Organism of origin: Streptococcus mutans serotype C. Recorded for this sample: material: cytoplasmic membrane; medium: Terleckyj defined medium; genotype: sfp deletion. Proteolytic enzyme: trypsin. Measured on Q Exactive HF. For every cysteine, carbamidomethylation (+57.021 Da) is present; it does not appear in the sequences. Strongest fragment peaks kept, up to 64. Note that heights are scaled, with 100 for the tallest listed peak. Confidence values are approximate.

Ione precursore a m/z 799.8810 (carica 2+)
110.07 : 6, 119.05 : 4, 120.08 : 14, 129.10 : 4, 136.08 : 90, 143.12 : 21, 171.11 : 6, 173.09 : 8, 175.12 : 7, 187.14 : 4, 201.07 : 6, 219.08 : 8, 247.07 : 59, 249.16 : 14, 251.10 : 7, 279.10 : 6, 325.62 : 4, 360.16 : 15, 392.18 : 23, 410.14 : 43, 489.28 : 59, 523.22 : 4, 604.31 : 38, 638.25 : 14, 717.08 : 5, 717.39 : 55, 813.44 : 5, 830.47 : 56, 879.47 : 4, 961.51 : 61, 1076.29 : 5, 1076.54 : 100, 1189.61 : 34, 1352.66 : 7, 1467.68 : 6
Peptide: MDYLDMLIDSLNR [very high, 99%]
PTMs: none | Monoisotopic mass: 1597.7480 Da | Mass error: -0.4 ppm | Protein's organism: Streptococcus mutans
Labelled peaks: immonium Y at 136.08, y1 at 175.12, a2 at 219.08, b2 at 247.07, internal-DY-CO at 251.10, internal-DY at 279.10, internal-LDM at 360.16, internal-DYL at 392.18, b3 at 410.14, y4 at 489.28, b4 at 523.22, y5 at 604.31, b5 at 638.25, y6 at 717.39, y7-NH3 at 813.44, y7 at 830.47, y8 at 961.51, y9 at 1076.54, y10 at 1189.61